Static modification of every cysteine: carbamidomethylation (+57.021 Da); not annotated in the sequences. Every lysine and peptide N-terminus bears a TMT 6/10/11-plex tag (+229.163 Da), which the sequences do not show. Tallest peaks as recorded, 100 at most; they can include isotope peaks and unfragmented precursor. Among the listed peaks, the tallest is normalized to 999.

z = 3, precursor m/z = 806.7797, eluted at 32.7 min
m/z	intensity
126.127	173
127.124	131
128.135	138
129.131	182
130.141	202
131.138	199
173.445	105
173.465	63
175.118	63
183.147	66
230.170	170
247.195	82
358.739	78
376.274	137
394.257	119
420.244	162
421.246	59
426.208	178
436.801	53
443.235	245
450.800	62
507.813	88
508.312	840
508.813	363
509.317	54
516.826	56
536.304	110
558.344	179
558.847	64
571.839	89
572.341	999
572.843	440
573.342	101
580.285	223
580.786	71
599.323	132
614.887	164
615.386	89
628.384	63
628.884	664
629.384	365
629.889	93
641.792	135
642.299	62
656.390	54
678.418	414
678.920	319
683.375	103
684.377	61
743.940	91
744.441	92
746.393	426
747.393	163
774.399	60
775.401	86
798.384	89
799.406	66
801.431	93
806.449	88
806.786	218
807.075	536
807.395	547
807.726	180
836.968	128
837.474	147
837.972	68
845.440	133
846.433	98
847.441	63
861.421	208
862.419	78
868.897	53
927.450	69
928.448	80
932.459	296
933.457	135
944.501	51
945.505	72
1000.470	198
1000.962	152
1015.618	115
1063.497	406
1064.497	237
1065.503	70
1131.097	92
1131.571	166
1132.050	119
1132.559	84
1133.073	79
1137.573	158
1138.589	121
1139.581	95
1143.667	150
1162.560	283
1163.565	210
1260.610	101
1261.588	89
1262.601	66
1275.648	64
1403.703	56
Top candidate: KEAIDQIVMADFGVPGNR, probability 99%
Modified residues: only the fixed ones
Calculated mass: 2417.3143 Da
Mass error: +1.2 ppm
Precursor neutral mass: 2417.317 Da
Fragment annotation:
572.341  b6(2+)
508.312  b5(2+)
628.884  b7(2+)
572.843  b6(2+) iso1
746.393  y7
678.418  b8(2+)
1063.497  y10
629.384  b7(2+) iso1
508.813  b5(2+) iso1
678.920  b8(2+) iso1
932.459  y9
1162.560  y11
443.235  y4
1064.497  y10 iso1
1163.565  y11 iso1
861.421  y8
130.141  reporter ion
131.138  reporter ion
129.131  reporter ion
426.208  y4-17
126.127  reporter ion
230.170  intact tag
747.393  y7 iso1
1143.667  b6
837.474  b11(2+) iso1
128.135  reporter ion
933.457  y9 iso1
599.323  y6
127.124  reporter ion
836.968  b11(2+)
394.257  b3(2+)
1015.618  b5
573.342  b6(2+) iso2
629.889  b7(2+) iso2
744.441  b9(2+) iso1
743.940  b9(2+)
862.419  y8 iso1
358.739  b2(2+)
1065.503  y10 iso2
837.972  b11(2+) iso2
1275.648  y12
175.118  y1
450.800  b4(2+)
1403.703  y13
509.317  b5(2+) iso2

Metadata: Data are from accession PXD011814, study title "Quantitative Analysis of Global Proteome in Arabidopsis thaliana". The sample material stems from Arabidopsis thaliana. The sample: material: seedling. Peptides were generated by digestion with trypsin. Fragmentation was carried out by HCD, with Q Exactive as the instrument.